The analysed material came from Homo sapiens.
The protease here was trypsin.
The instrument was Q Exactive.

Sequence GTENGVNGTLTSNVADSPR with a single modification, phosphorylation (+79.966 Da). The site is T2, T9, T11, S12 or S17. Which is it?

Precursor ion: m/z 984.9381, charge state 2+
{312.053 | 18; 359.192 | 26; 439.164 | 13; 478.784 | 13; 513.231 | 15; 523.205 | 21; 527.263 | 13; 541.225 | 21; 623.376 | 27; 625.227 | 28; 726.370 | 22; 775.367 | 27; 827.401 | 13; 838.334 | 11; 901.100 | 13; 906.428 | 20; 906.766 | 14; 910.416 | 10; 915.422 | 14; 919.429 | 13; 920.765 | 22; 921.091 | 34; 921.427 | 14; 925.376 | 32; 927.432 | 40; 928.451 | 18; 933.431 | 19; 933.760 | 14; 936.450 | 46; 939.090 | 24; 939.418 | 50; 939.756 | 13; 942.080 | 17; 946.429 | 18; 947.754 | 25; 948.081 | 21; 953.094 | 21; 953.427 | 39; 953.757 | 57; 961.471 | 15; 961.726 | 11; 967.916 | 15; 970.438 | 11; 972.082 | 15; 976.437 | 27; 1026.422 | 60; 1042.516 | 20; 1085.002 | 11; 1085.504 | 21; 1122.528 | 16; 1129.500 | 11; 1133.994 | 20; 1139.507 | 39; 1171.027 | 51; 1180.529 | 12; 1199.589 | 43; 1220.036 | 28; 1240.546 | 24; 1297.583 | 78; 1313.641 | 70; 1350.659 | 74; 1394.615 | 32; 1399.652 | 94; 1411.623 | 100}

GTENGVNGTLTSNVADS[+79.9663]PR, modified at S17. S17 fits y3 at 439.164, y5 at 625.227 and y7 at 838.334; the alternative, S12, fails to. Looking at y3 at 439.164, y5 at 625.227 and y8 at 925.376, the match is with S17, not with T11. S17, not T9, is consistent with y8 at 925.376, y9 at 1026.422 and y10 at 1139.507.

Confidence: confident
Fragment ions: 1411.62 = y13 | 1297.58 = y12 | 1313.64 = y13-H3PO4 | 1026.42 = y9 | 1199.59 = y12-H3PO4 | 1139.51 = y10 | 925.38 = y8 | 1394.62 = y13-NH3 | 625.23 = y5 | 976.44 = precursor-NH3++ | 775.37 = y15-H2O++ | 1240.55 = y11 | 541.23 = b6-NH3 | 928.45 = y9-H3PO4 | 439.16 = y3 | 827.40 = y8-H3PO4 | 527.26 = y5-H3PO4 | 838.33 = y7